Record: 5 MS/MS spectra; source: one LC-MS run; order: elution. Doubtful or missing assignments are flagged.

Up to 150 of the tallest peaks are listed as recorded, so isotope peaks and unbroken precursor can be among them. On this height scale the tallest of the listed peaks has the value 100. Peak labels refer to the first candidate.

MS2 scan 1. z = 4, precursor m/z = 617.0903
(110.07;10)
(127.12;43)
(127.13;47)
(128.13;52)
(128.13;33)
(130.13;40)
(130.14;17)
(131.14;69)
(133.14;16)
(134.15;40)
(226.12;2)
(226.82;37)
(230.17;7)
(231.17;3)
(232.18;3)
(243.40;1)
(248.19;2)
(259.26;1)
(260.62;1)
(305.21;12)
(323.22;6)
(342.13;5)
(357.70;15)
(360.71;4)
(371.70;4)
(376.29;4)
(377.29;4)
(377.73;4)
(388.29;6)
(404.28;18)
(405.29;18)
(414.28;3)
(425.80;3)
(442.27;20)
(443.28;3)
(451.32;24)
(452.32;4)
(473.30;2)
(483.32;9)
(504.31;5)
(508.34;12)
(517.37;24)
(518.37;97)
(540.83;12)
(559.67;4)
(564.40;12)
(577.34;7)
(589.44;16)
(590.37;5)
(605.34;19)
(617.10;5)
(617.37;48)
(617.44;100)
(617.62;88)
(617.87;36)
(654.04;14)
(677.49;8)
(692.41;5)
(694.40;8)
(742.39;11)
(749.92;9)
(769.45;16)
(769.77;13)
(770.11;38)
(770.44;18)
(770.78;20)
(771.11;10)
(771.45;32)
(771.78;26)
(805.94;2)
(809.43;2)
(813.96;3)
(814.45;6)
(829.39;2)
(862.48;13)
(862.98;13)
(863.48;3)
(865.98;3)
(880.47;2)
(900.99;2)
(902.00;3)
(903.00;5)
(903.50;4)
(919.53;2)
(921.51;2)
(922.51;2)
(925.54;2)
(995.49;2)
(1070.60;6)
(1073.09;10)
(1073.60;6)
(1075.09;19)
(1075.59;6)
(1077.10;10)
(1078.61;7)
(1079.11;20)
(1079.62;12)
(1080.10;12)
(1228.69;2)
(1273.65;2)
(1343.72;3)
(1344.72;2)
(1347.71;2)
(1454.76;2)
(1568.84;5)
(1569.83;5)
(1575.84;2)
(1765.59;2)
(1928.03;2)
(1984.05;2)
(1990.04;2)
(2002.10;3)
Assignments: 131.14 is reporter | 128.13 is reporter | 127.13 is reporter | 127.12 is reporter | 130.13 is reporter | 134.15 is reporter | 128.13 is reporter | 451.32 is y1+ | 442.27 is b1+ | 605.34 is b2+ | 130.14 is reporter | 133.14 is reporter | 862.98 is y13++ M+1 | 862.48 is y13++ | 305.21 is tag ion | 564.40 is y2+ | 742.39 is b3+ | 110.07 is imm. H | 749.92 is y11++ | 677.49 is y3+ | 577.34 is a2+ | 371.70 is b3++ | 452.32 is y1+ M+1 | 813.96 is y12++ | 443.28 is b1+ M+1 | 414.28 is a1+ | 863.48 is y13++ M+2 | 829.39 is b12-H2O++
Proposed sequence: (tmtpro)-HYHPQDATTNPSLLLK(tmtpro) and a sodium ion in place of a proton (+21.982 Da), position not fixed by the fragments
Reliability: highly likely

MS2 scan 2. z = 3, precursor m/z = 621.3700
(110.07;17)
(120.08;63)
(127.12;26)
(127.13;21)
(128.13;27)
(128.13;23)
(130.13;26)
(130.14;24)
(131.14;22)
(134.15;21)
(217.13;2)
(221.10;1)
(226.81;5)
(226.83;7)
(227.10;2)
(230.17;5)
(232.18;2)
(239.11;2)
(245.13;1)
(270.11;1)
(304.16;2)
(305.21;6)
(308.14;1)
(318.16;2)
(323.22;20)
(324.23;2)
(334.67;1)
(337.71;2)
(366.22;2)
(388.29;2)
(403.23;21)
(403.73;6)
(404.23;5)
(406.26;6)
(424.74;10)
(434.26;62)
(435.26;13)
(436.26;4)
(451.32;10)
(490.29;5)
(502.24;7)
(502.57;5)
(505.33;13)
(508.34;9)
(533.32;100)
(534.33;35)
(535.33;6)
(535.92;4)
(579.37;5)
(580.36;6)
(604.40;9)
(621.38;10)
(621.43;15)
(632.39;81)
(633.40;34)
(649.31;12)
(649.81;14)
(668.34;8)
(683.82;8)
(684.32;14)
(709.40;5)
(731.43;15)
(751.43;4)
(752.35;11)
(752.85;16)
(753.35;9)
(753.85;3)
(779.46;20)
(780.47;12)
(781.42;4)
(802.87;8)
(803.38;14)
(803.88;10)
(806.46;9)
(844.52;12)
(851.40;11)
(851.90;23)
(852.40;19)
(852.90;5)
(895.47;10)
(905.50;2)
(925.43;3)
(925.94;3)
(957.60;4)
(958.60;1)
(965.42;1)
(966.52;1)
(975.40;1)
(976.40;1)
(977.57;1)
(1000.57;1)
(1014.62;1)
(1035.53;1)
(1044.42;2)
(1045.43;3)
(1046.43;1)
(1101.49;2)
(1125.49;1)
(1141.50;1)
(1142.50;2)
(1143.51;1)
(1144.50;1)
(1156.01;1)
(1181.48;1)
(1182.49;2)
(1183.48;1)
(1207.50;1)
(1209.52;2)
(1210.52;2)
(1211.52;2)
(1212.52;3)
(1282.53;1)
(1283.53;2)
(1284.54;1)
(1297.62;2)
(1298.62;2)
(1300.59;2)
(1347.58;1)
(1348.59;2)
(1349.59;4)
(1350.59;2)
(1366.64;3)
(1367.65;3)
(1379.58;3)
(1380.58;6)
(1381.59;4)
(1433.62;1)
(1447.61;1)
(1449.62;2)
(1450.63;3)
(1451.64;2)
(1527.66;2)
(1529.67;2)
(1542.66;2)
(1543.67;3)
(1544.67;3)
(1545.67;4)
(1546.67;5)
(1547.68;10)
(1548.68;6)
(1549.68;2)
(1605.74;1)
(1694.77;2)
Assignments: 128.13 is reporter | 127.12 is reporter | 130.13 is reporter | 130.14 is reporter | 128.13 is reporter | 131.14 is reporter | 134.15 is reporter | 127.13 is reporter | 731.43 is b5+ | 844.52 is b6+ | 451.32 is y1+ | 424.74 is y6++ | 508.34 is y2+ | 305.21 is tag ion | 490.29 is b2+ | 579.37 is y3+ | 751.43 is y5+ | 957.60 is b7+ | 905.50 is y7+ | 1014.62 is b8+ | 958.60 is b7+ M+1
Proposed sequence: (tmtpro)-GQLAGLIGPN(deam)GAGK(tmtpro)
Reliability: highly likely
Formula: C70[13C]14H142N18[15N]4O24; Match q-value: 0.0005

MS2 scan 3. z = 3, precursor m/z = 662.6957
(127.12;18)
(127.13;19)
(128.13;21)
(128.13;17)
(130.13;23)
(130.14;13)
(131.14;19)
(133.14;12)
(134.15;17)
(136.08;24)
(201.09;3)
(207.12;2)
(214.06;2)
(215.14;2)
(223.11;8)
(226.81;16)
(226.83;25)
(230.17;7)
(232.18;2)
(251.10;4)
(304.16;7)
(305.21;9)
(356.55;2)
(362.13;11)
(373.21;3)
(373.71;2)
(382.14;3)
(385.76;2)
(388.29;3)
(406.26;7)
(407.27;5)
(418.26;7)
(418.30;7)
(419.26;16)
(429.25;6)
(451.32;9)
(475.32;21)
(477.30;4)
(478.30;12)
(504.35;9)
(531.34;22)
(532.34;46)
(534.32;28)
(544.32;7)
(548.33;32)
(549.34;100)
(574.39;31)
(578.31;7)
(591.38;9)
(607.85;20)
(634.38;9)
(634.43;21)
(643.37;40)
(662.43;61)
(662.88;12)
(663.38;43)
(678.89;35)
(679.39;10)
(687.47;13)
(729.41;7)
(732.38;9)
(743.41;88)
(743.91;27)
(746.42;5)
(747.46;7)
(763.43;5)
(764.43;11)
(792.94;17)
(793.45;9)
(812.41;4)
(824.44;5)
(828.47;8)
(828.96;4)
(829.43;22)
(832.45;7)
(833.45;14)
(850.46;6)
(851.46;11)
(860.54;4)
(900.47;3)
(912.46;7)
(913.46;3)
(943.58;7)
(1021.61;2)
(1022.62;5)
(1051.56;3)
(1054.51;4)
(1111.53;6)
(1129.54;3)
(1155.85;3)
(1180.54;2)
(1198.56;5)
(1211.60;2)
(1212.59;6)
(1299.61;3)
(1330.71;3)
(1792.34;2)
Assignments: 574.39 is b3+ | 130.13 is reporter | 829.43 is y8+ | 475.32 is b2+ | 128.13 is reporter | 127.13 is reporter | 131.14 is reporter | 127.12 is reporter | 128.13 is reporter | 134.15 is reporter | 130.14 is reporter | 687.47 is b4+ | 133.14 is reporter | 732.38 is y7+ | 305.21 is tag ion | 418.30 is b1+ | 544.32 is y5+ | 1111.53 is y12+ | 1198.56 is y13+ | 812.41 is y8-NH3+ | 1054.51 is y11+ | 1299.61 is y14+ | 900.47 is y9+ | 1180.54 is y13-H2O+
Proposed sequence: (tmtpro)-IGVLTSGGD(-h2o)APGMNAAIR
Reliability: less likely
Alternatives: (tmtpro)-IGVLT(-h2o)SGGDAPGMNAAIR - less likely; (tmtpro)-IGVLTS(-h2o)GGDAPGMNAAIR - less likely
The doubt is over which residue is modified.

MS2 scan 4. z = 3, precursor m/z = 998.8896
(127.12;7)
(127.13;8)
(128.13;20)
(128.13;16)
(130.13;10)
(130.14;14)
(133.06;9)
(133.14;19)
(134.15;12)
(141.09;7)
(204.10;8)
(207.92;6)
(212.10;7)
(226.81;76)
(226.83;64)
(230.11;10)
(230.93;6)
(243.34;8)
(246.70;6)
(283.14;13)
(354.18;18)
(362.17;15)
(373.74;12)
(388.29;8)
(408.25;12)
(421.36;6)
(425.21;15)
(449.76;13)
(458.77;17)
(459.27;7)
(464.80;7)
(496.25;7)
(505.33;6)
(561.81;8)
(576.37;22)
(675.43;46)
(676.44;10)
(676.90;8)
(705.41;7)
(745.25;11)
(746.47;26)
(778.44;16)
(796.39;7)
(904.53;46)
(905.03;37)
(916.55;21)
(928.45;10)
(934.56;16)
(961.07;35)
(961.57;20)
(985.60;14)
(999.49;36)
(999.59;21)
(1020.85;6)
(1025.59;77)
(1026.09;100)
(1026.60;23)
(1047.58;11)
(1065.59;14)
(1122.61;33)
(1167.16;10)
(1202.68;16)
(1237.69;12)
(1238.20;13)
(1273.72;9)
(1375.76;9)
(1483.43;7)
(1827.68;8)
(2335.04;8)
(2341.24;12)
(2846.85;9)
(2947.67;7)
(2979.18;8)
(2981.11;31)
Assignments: 1026.09 is b15++ M+1 | 1025.59 is b15++ | 904.53 is b13++ | 675.43 is b4+ | 905.03 is b13++ M+1 | 961.07 is b14++ | 1122.61 is b9+ | 746.47 is b5+ | 1026.60 is b15++ M+2 | 576.37 is b3+ | 916.55 is b7-H2O+ | 961.57 is b14++ M+1 | 128.13 is reporter | 133.14 is reporter | 128.13 is reporter | 934.56 is b7+ | 362.17 is y4+ | 130.14 is reporter | 1065.59 is b8+ | 134.15 is reporter | 1047.58 is b8-H2O+ | 130.13 is reporter | 230.11 is internal ATG | 676.44 is b4+ M+1 | 1375.76 is b12+ | 127.13 is reporter | 204.10 is y2+ | 127.12 is reporter | 212.10 is internal GPG | 505.33 is b2+
Proposed sequence: (tmtpro)-SIAVASTMGPGVK(tmtpro)IEP(ox)NAAAAATGAN at M+1
Reliability: highly likely
Formula: C116[13C]14H219N31[15N]4O42S

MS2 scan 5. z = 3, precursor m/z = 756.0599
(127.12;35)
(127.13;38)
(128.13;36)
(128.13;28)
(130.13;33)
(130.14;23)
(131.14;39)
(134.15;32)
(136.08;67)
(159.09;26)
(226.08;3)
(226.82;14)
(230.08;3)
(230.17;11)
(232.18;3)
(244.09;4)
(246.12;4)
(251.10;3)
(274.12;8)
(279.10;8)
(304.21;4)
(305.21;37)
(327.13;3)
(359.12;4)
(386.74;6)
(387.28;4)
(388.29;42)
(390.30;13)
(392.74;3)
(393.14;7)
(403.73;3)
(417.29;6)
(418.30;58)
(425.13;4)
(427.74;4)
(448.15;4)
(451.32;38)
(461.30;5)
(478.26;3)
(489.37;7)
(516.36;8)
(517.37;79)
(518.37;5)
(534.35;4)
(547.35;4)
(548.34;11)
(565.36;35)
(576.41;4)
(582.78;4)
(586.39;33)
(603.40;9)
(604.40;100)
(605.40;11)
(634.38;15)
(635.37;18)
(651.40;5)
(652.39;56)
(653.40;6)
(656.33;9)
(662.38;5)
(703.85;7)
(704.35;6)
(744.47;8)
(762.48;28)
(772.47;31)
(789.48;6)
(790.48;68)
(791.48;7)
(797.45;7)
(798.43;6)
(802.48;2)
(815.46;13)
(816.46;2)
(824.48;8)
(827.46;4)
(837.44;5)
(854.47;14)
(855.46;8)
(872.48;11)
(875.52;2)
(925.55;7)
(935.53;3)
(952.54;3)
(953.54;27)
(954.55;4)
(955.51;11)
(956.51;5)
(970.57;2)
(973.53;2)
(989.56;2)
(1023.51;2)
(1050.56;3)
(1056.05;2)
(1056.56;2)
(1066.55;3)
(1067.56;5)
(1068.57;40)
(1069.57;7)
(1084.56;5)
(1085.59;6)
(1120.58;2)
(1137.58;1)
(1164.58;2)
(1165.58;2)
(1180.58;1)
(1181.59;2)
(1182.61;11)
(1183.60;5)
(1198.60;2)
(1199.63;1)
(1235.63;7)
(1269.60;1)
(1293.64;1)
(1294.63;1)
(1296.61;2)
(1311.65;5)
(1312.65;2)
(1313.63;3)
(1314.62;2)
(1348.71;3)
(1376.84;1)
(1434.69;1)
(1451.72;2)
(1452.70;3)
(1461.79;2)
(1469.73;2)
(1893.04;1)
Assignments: no ion series assigned
Proposed sequence: unassigned

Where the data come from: Enzyme used for proteolysis: trypsin. Instrument for these spectra: Orbitrap Fusion Lumos.